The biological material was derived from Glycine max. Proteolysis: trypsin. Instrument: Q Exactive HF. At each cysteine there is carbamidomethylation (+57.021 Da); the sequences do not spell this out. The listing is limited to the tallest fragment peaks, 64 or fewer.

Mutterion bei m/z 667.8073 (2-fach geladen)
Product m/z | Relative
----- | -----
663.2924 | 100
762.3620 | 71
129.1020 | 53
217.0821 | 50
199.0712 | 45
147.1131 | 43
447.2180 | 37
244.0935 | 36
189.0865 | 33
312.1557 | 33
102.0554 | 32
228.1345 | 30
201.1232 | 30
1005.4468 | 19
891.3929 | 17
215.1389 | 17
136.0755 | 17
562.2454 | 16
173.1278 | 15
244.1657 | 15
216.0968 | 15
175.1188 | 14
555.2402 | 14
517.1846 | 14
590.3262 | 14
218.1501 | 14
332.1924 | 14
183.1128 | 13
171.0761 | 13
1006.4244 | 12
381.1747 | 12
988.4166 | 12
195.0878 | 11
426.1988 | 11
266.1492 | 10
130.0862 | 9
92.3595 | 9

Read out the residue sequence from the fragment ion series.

With a charge of 2+, the precursor at m/z 667.8073 amounts to 1333.600 Da as a neutral molecule.

With water plus a proton (19.018) as the starting point, the y ladder from the C-terminus reads:
y1 147.1131: +128.0953 = K
y2 218.1501: +71.0370 = A
y3 332.1924: +114.0423 = N
y4 447.2180: +115.0256 = D
y5 562.2454: +115.0274 = D
y6 663.2924: +101.0470 = T
y7 762.3620: +99.0696 = V
y8 891.3929: +129.0309 = E
y9 1005.4468: +114.0539 = N
From the final y ion to the full peptide (MH+): 329.16 = residues not identified by this step

So far the sequence reads <329.16>NEVTDDNAK, with masses in place of the unread parts.

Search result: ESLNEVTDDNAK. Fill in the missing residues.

- ESL: calculated 329.159, observed 329.16
The whole peptide comes to 1333.600 Da, against 1333.600 measured.

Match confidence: near certain
Fragment matches:
  102.0554 a1+
  129.1020 y1-H2O+
  130.0862 y1-NH3+
  147.1131 y1+
  189.0865 a2+
  199.0712 b2-H2O+
  201.1232 y2-NH3+
  216.0968 NE-CO internal
  217.0821 b2+
  218.1501 y2+
  228.1345 LN internal
  244.0935 NE internal
  312.1557 b3-H2O+
  332.1924 y3+
  426.1988 b4-H2O+
  447.2180 y4+
  555.2402 b5-H2O+
  562.2454 y5+
  663.2924 y6+
  762.3620 y7+
  891.3929 y8+
  988.4166 y9-NH3+
  1005.4468 y9+